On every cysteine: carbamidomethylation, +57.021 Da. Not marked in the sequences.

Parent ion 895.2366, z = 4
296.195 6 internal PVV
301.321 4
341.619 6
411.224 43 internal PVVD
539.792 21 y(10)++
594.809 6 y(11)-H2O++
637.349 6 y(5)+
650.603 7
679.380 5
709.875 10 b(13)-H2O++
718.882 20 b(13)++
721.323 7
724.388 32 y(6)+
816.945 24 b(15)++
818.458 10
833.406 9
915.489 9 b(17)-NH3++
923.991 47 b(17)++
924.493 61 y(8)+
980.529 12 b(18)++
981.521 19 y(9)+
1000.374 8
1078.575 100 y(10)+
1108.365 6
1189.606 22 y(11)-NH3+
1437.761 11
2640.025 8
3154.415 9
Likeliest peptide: ISSFKDKEISTSLPVVDLIDAIQPGSISYDLVK
Posterior probability: 0.90
Other contenders: none close
Modified residues: none; Formula: C162H265N37O53; Error: -0.2 ppm; Matched intensity: 83%; Bonds covered: 9 of 32; Order not fixed by the main ion series: I1-L13, P14-V15, V16-D17, I19-Q23, S26-I27, Y29-K33

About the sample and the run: Species of origin: Salmo salar. The protease here was trypsin. Fragmentation was carried out by HCD, with Q Exactive as the instrument.